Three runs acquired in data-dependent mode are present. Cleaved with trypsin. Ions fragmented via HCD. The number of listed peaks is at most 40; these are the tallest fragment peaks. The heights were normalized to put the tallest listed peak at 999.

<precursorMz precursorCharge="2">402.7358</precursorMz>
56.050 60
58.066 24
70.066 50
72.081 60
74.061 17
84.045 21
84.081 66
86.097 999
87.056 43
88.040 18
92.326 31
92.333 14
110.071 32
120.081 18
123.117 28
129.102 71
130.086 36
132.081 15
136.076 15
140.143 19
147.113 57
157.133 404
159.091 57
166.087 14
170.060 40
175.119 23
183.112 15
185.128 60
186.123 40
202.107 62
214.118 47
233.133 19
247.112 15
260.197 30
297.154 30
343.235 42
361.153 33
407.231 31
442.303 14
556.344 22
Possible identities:
#1 ALNVM(ox)LK (strong, 95%)
Matched intensity: 77%
Measured neutral mass: 803.457 Da
Labelled peaks: imm. L/I 86.097 | a2 157.133 | y1-H2O 129.102 | imm. K-NH3 84.081 | b2 185.128 | imm. V 72.081 | y1 147.113 | NV internal 214.118 | imm. N 87.056 | y3-CH4SO 343.235 | NV-CO internal 186.123 | y1-NH3 130.086 | NVM(ox) internal 361.153 | y3 407.231 | y2 260.197 | y5-CH4SO 556.344 | VM(ox) internal 247.112 | y4-CH4SO 442.303